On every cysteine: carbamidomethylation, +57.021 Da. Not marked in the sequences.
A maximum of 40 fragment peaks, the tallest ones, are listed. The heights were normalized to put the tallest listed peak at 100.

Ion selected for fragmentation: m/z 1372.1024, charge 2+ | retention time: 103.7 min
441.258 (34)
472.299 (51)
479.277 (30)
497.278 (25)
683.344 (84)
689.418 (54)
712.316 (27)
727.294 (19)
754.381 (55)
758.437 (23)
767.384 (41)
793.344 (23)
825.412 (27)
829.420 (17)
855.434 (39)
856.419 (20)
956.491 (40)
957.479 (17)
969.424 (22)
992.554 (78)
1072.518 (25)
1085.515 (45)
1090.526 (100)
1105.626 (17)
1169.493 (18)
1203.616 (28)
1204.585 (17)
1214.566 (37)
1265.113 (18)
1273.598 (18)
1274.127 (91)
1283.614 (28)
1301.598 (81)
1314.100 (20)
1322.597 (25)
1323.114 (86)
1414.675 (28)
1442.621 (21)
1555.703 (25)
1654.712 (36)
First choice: IGNEES[Phospho]DLEEACILPHS[Phospho]PINVDK[Label:2H(4)] - 90%
Calculated mass: 2742.1799 Da; Mass error: +3.8 ppm; Share of listed intensity explained: 38%; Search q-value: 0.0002; Order not shown by the fragments: I1-I13, P15-H16, P18-I19, N20-K23
Labelled peaks:
- 479.277: y4
- 689.418: y6
- 856.419: y7
- 1090.526: y9
- 1203.616: y10
- 758.437: y7-98
- 992.554: y9-98
- 1072.518: y9-18
- 1105.626: y10-98
- 727.294: b7-98
- 969.424: b9-98
- 1169.493: b11-98
- 1442.621: b13-98
- 1555.703: b14-98
- 1323.114: p-98^2

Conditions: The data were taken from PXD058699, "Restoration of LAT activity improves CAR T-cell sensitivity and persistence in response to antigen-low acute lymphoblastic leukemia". Organism: Homo sapiens. Recorded for this sample: strain: Jurkat (CD22BBz CAR clone) co-incubated with NALM6; material: cells; time: 15 min co-incubation; extract: phosphopeptides (TiO2 and Fe-NTA enrichment); fraction: high pH fraction 11. The protease used was trypsin. Instrument: Q Exactive HF-X; fragmentation: HCD.